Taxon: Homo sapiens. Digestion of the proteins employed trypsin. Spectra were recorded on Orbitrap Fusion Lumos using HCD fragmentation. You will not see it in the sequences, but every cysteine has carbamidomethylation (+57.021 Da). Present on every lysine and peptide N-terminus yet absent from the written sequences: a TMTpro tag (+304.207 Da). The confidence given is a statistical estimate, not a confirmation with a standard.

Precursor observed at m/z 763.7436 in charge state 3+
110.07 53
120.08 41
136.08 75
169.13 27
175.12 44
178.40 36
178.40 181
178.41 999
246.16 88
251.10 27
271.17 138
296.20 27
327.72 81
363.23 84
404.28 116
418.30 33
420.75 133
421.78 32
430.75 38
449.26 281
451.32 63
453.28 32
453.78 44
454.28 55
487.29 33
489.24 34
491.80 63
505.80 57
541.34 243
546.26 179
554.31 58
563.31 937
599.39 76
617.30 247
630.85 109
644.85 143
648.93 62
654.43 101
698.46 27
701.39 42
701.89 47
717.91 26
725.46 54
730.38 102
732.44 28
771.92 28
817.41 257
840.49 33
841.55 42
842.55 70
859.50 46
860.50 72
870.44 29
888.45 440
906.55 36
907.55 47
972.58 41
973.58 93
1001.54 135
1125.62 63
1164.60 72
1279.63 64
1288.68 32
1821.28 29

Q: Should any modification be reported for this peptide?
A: No reportable modification.

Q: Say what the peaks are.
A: 175.12 is y1, 246.16 is y2, 489.24 is y5, 546.26 is y6, 617.30 is y7, 730.38 is y8, 817.41 is y9, 888.45 is y10, 1001.54 is y11, 1164.60 is y12, 1279.63 is y13, 404.28 is b1, 541.34 is b2, 271.17 is b2^2+, 654.43 is b3, 327.72 is b3^2+, 725.46 is b4, 363.23 is b4^2+, 840.49 is b5, 420.75 is b5^2+, 449.26 is b6^2+, 505.80 is b7^2+, 1125.62 is b8, 563.31 is b8^2+, 1288.68 is b9, 644.85 is b9^2+, 701.39 is b10^2+, 870.44 is y10-18, 554.31 is b8-18^2+, 110.07 is imm(H), 136.08 is imm(Y), 701.89 is b10^2+ isotope

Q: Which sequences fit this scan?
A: VHIADGLDYIASLAGGGEAR, 99%

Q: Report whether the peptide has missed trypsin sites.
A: It has none.